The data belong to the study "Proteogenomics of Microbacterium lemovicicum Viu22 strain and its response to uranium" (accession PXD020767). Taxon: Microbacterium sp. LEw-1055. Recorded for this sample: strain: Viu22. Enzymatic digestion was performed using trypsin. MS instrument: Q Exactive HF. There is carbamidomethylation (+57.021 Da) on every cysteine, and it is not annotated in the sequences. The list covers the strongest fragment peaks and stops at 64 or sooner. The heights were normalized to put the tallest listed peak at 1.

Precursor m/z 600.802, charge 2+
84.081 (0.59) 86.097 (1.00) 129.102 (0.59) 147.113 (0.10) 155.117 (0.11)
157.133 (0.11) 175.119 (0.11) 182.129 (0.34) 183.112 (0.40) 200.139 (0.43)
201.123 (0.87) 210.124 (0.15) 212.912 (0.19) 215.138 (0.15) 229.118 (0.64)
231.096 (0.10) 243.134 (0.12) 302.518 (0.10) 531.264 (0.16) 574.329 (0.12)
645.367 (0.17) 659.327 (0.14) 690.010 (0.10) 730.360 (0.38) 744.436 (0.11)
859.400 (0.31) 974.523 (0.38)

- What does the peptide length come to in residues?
  12 residues in total.

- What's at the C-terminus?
  Arginine (R)

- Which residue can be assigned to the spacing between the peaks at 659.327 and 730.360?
  The residue mass of alanine (A) is 71.037, which matches the gap of 71.033.

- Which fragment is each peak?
  86.097 (L/I immonium); 201.123 (a2+); 229.118 (b2+); 730.360 (y8+); 859.400 (y9+); 531.264 (y6+); 215.138 (int. LE-CO); 659.327 (y7+); 243.134 (int. LE); 175.119 (y1+)

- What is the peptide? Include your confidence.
  * DLLEAQNGGAGR - high, 99%
Likely interfering peptide: QVTEVATQIGR/2 at m/z 601.33, with 574.329 (y5+); 645.367 (y6+); 744.436 (y7+); 974.523 (y9+)